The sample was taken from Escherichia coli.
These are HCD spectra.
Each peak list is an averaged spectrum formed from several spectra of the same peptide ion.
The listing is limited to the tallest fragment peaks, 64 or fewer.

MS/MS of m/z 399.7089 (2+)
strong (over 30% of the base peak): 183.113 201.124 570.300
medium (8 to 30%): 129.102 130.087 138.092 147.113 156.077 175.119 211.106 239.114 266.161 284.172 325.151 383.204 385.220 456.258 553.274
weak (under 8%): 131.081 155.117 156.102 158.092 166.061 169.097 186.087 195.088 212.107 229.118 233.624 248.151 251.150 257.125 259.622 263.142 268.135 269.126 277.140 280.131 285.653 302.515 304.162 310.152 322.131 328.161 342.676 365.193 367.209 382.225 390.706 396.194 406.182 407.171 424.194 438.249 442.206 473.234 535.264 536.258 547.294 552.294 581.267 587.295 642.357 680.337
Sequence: EVNATHK
Match confidence: near certain
Modifications: none
Matched intensity: 56%
Bond coverage: 5 of 6
Stretches of unproven order: E1-V2
Interpreted peaks:
y1-H2O: 129.102
y1-NH3: 130.087
y1: 147.113
int NA-CO: 158.092
int NA: 186.087
a2: 201.124
b2-H2O: 211.106
b2-H2O isotope: 212.107
b2: 229.118
int TH: 239.114
y2-H2O: 266.161
y5-NH3++: 277.140
y2: 284.172
y5++: 285.653
int ATH: 310.152
b3-H2O: 325.151
y3-H2O: 367.209
y3: 385.220
precursor-H2O++: 390.706
int NATH: 424.194
y4-H2O: 438.249
y4: 456.258
y5-H2O: 552.294
y5-NH3: 553.274
y5: 570.300